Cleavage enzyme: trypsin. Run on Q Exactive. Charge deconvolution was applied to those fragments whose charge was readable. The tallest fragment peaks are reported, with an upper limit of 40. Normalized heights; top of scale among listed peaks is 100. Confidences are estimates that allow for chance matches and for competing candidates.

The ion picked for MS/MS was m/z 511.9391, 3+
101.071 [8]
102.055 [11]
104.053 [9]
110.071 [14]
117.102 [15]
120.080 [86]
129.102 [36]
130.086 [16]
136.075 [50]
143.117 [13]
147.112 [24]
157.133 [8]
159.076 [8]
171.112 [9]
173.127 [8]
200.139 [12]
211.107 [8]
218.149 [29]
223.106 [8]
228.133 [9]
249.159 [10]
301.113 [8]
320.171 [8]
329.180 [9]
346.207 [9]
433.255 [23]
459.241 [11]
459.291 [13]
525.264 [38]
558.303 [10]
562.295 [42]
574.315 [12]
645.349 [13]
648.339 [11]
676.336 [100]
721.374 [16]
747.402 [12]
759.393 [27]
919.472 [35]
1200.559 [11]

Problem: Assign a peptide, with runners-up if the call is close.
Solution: RYLENVNADLQAK [99%]

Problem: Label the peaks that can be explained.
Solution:
y1 147.112
y2 218.149
y3 346.207
y4 459.291
y5 574.315
y6 645.349
y7 759.393
b2 320.171
b3 433.255
b4 562.295
b5 676.336
y1-H2O 129.102
y1-NH3 130.086
y2-H2O 200.139
y3-NH3 329.180
a5 648.339
internal-NAD 301.113
immonium Q 101.071
immonium E 102.055
immonium Y 136.075

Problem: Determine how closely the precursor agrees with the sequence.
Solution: Theoretical m/z = 511.9388, thus error = +0.5 ppm.